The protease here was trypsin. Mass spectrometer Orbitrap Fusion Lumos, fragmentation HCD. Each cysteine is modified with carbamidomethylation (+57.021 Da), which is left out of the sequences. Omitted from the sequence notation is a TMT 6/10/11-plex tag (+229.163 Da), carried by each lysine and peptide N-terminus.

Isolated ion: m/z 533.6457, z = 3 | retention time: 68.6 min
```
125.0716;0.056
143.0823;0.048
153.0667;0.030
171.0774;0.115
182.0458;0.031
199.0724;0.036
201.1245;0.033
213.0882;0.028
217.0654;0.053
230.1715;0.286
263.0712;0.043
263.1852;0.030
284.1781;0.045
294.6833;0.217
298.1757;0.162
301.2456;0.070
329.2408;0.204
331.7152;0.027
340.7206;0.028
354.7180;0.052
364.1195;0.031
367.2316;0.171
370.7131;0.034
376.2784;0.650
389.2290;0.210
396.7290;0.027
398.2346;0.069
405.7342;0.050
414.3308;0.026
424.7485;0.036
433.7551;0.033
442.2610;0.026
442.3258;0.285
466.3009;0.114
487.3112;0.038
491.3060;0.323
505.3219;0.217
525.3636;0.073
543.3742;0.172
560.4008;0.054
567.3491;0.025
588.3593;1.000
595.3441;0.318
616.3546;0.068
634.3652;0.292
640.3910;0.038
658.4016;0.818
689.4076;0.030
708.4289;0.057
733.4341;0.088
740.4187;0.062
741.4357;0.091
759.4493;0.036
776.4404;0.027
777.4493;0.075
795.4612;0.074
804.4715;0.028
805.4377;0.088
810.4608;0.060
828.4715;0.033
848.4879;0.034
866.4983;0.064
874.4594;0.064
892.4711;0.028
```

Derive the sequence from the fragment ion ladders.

For precursor m/z 533.6457 and charge 3+: neutral mass 1597.915 Da.

Starting from water plus a proton (19.018), the y series reads from the C-terminus:
y1 376.2784: +357.2606 = K(+229.16)
y2 505.3219: +129.0435 = E
y3 634.3652: +129.0433 = E
y4 733.4341: +99.0689 = V
y5 804.4715: +71.0374 = A
Mass difference, last y ion to MH+: 794.45 = an open gap

b series (read from the N-terminus; start 1.007, a proton):
b1 367.2316: +366.2243 = H with the terminal +229.16
b2 466.3009: +99.0693 = V
b3 595.3441: +129.0432 = E
b4 708.4289: +113.0848 = L/I
b5 795.4612: +87.0323 = S
b6 866.4983: +71.0371 = A

So the match is HVEISAVEEK, and its mass works out to 1597.908 Da. These steps cannot tell L from I.

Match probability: 0.99
Fragment matches:
230.1715,cleaved tag
298.1757,b_3^2+
354.7180,b_4^2+
367.2316,b_1
376.2784,y_1
389.2290,b_5-18^2+
398.2346,b_5^2+
424.7485,b_6-18^2+
433.7551,b_6^2+
466.3009,b_2
487.3112,y_2-18
505.3219,y_2
567.3491,a_3
595.3441,b_3
616.3546,y_3-18
634.3652,y_3
708.4289,b_4
733.4341,y_4
777.4493,b_5-18
795.4612,b_5
804.4715,y_5
848.4879,b_6-18
866.4983,b_6